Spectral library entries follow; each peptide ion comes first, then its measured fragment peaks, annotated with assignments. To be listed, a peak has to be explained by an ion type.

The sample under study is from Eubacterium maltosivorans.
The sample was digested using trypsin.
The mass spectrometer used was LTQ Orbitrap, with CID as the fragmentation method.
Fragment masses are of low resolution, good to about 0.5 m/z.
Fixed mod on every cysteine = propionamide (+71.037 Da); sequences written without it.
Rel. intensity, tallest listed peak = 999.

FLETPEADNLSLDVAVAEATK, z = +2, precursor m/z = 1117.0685
519.3	168	y5
770.3	226	b7-H2O or y8-H2O
871.8	554	y17(2+)
885.2	131	b8-H2O or y9-H2O
903.5	368	y9
922.5	348	y18(2+)
987.2	107	y19(2+)
1016.4	148	y10
1103.4	771	y11
1104.4	208	y11 13C
1216.5	144	y12
1427.6	141	b13-H2O or y14-H2O
1445.4	383	y14 or b13
1516.5	214	y15
1517.6	93	y15 13C
1527.6	101	b14-NH3
1544.6	131	b14
1696.6	219	b16-H2O
1714.7	183	b16
1742.7	999	y17
1843.8	153	y18
1914.6	122	b18
Certainty: very high, 99%